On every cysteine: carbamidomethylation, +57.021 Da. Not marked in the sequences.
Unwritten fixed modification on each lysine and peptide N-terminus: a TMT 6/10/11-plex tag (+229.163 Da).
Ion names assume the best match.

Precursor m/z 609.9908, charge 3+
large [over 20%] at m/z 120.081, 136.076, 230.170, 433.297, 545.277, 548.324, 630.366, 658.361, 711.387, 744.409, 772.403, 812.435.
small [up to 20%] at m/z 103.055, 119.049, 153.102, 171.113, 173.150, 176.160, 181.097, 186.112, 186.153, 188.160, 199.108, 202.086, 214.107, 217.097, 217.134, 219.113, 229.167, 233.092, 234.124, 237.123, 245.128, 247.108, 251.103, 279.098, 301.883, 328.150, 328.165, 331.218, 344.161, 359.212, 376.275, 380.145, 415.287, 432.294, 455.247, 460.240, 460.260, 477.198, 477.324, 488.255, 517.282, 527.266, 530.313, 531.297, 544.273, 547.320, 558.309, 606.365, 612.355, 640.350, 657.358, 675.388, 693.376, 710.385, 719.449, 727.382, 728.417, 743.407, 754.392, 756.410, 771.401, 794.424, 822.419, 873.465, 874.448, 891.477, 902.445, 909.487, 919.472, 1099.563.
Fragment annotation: 772.403 is b5 | 120.081 is imm(F) | 433.297 is y2 | 545.277 is b3 | 548.324 is y3 | 658.361 is b4 | 711.387 is y4 | 230.170 is intact tag | 136.076 is imm(Y) | 630.366 is a4 | 744.409 is a5 | 812.435 is y5 | 891.477 is y6-H2O | 171.113 is internal-GL | 488.255 is b2 | 919.472 is b6 | 359.212 is b1 | 909.487 is y6 | 199.108 is internal-PT | 376.275 is y1 | 181.097 is internal-PT-H2O | 331.218 is a1 | 460.260 is a2 | 527.266 is b3-H2O | 794.424 is y5-H2O | 517.282 is a3 | 530.313 is y3-H2O | 477.198 is internal-PTYD | 245.128 is internal-FP | 902.445 is b6-NH3 | 455.247 is y6++ | 1099.563 is b8-H2O | 640.350 is b4-H2O | 279.098 is internal-YD | 217.134 is internal-FP-CO | 380.145 is internal-TYD | 693.376 is y4-H2O | 754.392 is b5-H2O | 251.103 is internal-YD-CO | 531.297 is y3-NH3 | 415.287 is y2-H2O
What it could be:
#1 EEGLNFPTYDGK [secure, 99%]
Calculated mass: 1826.9456 Da | Precursor mass error: +2.7 ppm | Share of listed intensity explained: 88% | Cleavages seen: 11 of 11 | Protein's organism: Mus musculus | Observed mass: 1826.951 Da | Termini: one end was not made by the enzyme

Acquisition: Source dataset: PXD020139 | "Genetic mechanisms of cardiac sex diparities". Species sampled: Mus musculus. The sample: material: heart; mixed conditions: sexes and strains or genotypes in one TMT set; fraction: 3. The digestion used trypsin. Measured on Q Exactive HF (HCD).